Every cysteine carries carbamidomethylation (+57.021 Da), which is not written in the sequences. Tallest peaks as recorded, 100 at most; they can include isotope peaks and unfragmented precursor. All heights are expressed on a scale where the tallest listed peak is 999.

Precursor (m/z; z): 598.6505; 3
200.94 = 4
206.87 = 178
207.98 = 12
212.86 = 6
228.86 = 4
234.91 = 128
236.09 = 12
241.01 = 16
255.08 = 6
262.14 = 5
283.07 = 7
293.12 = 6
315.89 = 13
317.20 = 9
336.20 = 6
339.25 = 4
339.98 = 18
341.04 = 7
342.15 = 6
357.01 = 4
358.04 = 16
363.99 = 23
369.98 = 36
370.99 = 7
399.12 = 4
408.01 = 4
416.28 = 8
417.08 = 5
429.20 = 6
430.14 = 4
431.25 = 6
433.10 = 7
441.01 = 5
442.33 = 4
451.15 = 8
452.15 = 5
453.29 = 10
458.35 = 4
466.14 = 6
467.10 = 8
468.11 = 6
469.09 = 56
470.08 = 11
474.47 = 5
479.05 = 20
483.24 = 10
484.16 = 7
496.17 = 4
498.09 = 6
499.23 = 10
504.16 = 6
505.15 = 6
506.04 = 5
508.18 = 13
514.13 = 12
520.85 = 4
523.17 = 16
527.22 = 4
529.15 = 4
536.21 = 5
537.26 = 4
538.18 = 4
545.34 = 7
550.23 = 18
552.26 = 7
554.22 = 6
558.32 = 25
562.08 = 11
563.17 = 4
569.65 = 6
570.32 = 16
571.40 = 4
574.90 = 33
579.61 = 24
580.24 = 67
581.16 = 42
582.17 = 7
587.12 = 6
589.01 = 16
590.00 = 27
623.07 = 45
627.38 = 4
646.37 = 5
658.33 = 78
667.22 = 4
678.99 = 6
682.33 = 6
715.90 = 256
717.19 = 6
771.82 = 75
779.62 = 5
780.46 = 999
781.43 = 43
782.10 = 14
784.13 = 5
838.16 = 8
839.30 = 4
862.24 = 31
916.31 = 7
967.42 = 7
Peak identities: 558.32 (y11(2+)), 623.07 (y12(2+) +E), 715.90 (y14(2+) +DA), 780.46 (y15(2+) +E), 574.90 (y16(3+) +Y), 234.91 (b2 +AY), 363.99 (b3 +E), 479.05 (b4 +D), 206.87 (a2)
Proposed sequence: AYEDAETVTGVINGKVK, probability 0.99
PTMs: none; Bonds covered: 6 of 16; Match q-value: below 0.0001; Source protein: Small ribosomal subunit protein bS1 (rpsA, P0AG69); Location: 101-117; Organism: Escherichia coli; Precursor neutral mass: 1792.930 Da; Stretches of unproven order: T7-K17

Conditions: Sample origin: Escherichia coli. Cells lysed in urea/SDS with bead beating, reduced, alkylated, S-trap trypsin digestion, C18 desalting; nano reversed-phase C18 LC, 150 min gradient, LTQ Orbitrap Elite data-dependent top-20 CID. Sample conditions: material: cells. The peptides result from digestion with trypsin. The fragmentation method was CID, and the measurements were made on LTQ Orbitrap Elite. MS2 resolution: low (0.5 m/z tolerance).